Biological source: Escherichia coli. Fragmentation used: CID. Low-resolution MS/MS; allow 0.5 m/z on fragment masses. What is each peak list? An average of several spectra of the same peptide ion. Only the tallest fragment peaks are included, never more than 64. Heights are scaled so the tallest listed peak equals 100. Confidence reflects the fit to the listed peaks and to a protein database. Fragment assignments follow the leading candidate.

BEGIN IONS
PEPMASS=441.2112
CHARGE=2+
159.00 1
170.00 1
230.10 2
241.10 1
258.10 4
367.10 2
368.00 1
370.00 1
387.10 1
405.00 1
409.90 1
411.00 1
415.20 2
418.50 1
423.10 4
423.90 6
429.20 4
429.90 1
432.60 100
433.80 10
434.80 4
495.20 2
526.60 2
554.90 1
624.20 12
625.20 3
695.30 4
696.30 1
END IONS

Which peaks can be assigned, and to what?
624.20 -> y5+, 695.30 -> y6+ +A, 258.10 -> b2+ +WA, 230.10 -> a2+, 625.20 -> y5+ M+1, 696.30 -> y6+ M+1

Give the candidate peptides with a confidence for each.
WAEQGYK
ID confidence: confident

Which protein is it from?
Bifunctional glutathionylspermidine synthetase/amidase (gss, P0AES0), residues 349 to 355.